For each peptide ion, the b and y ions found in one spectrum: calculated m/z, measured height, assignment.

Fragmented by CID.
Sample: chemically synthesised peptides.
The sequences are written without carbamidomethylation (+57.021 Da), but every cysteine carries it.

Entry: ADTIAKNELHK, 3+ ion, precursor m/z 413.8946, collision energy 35
147.113 | 20 <y1>
187.071 | 170 <b2>
284.172 | 20 <y2>
288.119 | 60 <b3>
320.674 | 20 <y5^2+>
384.722 | 80 <y6^2+>
397.256 | 40 <y3>
401.203 | 20 <b4>
420.240 | 270 <y7^2+>
476.782 | 250 <y8^2+>
526.298 | 20 <y4>
527.306 | 999 <y9^2+>
547.285 | 80 <b10^2+>
584.820 | 190 <y10^2+>
640.341 | 40 <y5>

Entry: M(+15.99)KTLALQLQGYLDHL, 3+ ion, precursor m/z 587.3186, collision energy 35
269.161 | 30 <y2>
276.138 | 30 <b2>
337.699 | 50 <b6^2+>
359.182 | 10 <y6^2+>
377.185 | 10 <b3>
384.188 | 130 <y3>
401.728 | 400 <b7^2+>
423.211 | 150 <y7^2+>
458.270 | 559 <b8^2+>
479.753 | 240 <y8^2+>
490.269 | 60 <b4>
497.272 | 190 <y4>
522.299 | 969 <b9^2+>
543.783 | 290 <y9^2+>
550.810 | 250 <b10^2+>
561.307 | 120 <b5>
600.325 | 50 <y10^2+>
632.342 | 110 <b11^2+>
635.843 | 30 <y11^2+>
660.335 | 180 <y5>
674.391 | 210 <b6>
688.884 | 170 <b12^2+>
717.357 | 999 <y6>
742.909 | 20 <y13^2+>
746.397 | 90 <b13^2+>
802.449 | 350 <b7>
806.956 | 20 <y14^2+>
814.927 | 130 <b14^2+>
845.415 | 390 <y7>
915.533 | 100 <b8>
958.499 | 230 <y8>
1043.592 | 10 <b9>
1086.558 | 10 <y9>

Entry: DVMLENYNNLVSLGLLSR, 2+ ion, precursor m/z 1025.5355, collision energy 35
346.143 | 30 <b3>
375.235 | 70 <y3>
459.227 | 20 <b4>
488.319 | 60 <y4>
545.341 | 440 <y5>
588.270 | 40 <b5>
658.425 | 150 <y6>
702.313 | 20 <b6>
745.457 | 999 <y7>
844.525 | 290 <y8>
852.968 | 60 <y15^2+>
865.376 | 100 <b7>
918.488 | 90 <y16^2+>
957.609 | 80 <y9>
979.419 | 30 <b8>
1071.652 | 110 <y10>
1093.462 | 40 <b9>
1185.695 | 210 <y11>
1206.546 | 160 <b10>
1305.614 | 360 <b11>
1348.758 | 100 <y12>
1392.646 | 50 <b12>
1462.801 | 150 <y13>
1505.730 | 130 <b13>
1562.752 | 30 <b14>
1591.844 | 80 <y14>
1675.836 | 60 <b15>
1704.928 | 10 <y15>
1788.920 | 70 <b16>
1875.952 | 10 <b17>

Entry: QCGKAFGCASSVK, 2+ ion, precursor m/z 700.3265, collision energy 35
527.771 | 10 <y10^2+>
556.282 | 20 <y11^2+>
627.274 | 40 <b12^2+>
636.297 | 60 <y12^2+>
651.313 | 30 <y6>
692.318 | 999 <b6>
708.334 | 50 <y7>
855.403 | 60 <y8>
926.440 | 90 <y9>
1111.556 | 30 <y11>
1253.540 | 10 <b12>

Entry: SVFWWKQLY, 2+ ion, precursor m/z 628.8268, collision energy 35
182.081 | 160 <y1>
187.108 | 60 <b2>
295.165 | 180 <y2>
334.176 | 350 <b3>
423.224 | 40 <y3>
462.242 | 30 <y6^2+>
481.748 | 240 <b7^2+>
520.255 | 300 <b4>
535.777 | 999 <y7^2+>
538.290 | 919 <b8^2+>
551.319 | 380 <y4>
585.311 | 10 <y8^2+>
706.335 | 170 <b5>
737.398 | 699 <y5>
834.430 | 80 <b6>
923.477 | 420 <y6>
962.488 | 539 <b7>
1070.546 | 370 <y7>
1075.572 | 929 <b8>

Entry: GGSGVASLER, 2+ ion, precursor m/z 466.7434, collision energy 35
175.119 | 40 <y1>
202.082 | 30 <b3>
259.104 | 30 <b4>
304.162 | 90 <y2>
358.172 | 320 <b5>
409.722 | 130 <y8^2+>
417.246 | 110 <y3>
429.209 | 140 <b6>
438.233 | 20 <y9^2+>
504.278 | 370 <y4>
516.241 | 30 <b7>
575.315 | 999 <y5>
629.325 | 40 <b8>
674.383 | 90 <y6>
731.405 | 80 <y7>
758.368 | 30 <b9>

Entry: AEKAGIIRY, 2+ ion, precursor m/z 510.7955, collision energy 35
182.081 | 10 <y1>
201.087 | 40 <b2>
311.190 | 30 <y5^2+>
329.182 | 90 <b3>
338.182 | 60 <y2>
400.219 | 290 <b4>
410.756 | 999 <y7^2+>
420.259 | 170 <b8^2+>
451.266 | 190 <y3>
457.241 | 40 <b5>
475.277 | 80 <y8^2+>
564.350 | 60 <y4>
570.325 | 80 <b6>
621.372 | 679 <y5>
683.409 | 30 <b7>
692.409 | 829 <y6>
820.504 | 120 <y7>

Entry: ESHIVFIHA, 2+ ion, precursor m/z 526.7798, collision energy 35
227.114 | 180 <y2>
234.116 | 10 <b4^2+>
283.650 | 10 <b5^2+>
340.198 | 80 <y3>
350.213 | 10 <y6^2+>
354.141 | 120 <b3>
413.727 | 80 <b7^2+>
418.742 | 999 <y7^2+>
462.259 | 190 <y8^2+>
467.225 | 200 <b4>
482.256 | 440 <b8^2+>
487.266 | 340 <y4>
566.293 | 110 <b5>
586.335 | 619 <y5>
699.419 | 300 <y6>
713.362 | 80 <b6>
826.446 | 220 <b7>
836.478 | 30 <y7>

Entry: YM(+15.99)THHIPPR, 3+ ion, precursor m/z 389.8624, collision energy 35
136.589 | 40 <y2^2+>
175.119 | 30 <y1>
185.116 | 30 <y3^2+>
241.658 | 20 <y4^2+>
272.172 | 20 <y2>
275.110 | 20 <b4^2+>
310.187 | 90 <y5^2+>
311.106 | 80 <b2>
343.639 | 120 <b5^2+>
369.224 | 999 <y3>
378.717 | 130 <y6^2+>
400.181 | 160 <b6^2+>
429.241 | 110 <y7^2+>
448.708 | 20 <b7^2+>
482.309 | 50 <y4>
497.234 | 20 <b8^2+>
502.758 | 70 <y8^2+>
549.213 | 30 <b4>
619.367 | 20 <y5>
686.271 | 60 <b5>

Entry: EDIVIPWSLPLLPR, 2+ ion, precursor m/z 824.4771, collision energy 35
272.172 | 20 <y2>
358.161 | 60 <b3>
457.229 | 130 <b4>
539.824 | 30 <y9^2+>
570.313 | 270 <b5>
595.393 | 170 <y5>
596.366 | 40 <y10^2+>
708.477 | 40 <y6>
795.509 | 30 <y7>
853.445 | 20 <b7>
940.477 | 30 <b8>
981.588 | 10 <y8>
1053.562 | 100 <b9>
1078.641 | 999 <y9>
1191.725 | 90 <y10>
1290.793 | 30 <y11>
1376.782 | 50 <b12>

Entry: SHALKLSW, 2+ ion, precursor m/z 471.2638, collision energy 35
205.097 | 140 <y1>
225.098 | 769 <b2>
292.129 | 150 <y2>
296.135 | 250 <b3>
325.703 | 20 <b6^2+>
369.219 | 60 <b7^2+>
405.213 | 40 <y3>
409.219 | 90 <b4>
427.748 | 370 <y7^2+>
533.308 | 100 <y4>
537.314 | 50 <b5>
646.392 | 300 <y5>
650.398 | 120 <b6>
717.429 | 999 <y6>
737.430 | 160 <b7>

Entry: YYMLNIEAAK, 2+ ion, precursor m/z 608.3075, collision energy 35
218.150 | 10 <y2>
289.187 | 40 <y3>
327.134 | 380 <b2>
418.230 | 90 <y4>
445.244 | 30 <y8^2+>
458.174 | 150 <b3>
526.776 | 20 <y9^2+>
531.314 | 60 <y5>
571.258 | 70 <b4>
645.357 | 250 <y6>
685.301 | 30 <b5>
758.441 | 350 <y7>
798.385 | 30 <b6>
889.481 | 999 <y8>
927.428 | 30 <b7>
998.465 | 10 <b8>
1052.544 | 50 <y9>
1069.502 | 30 <b9>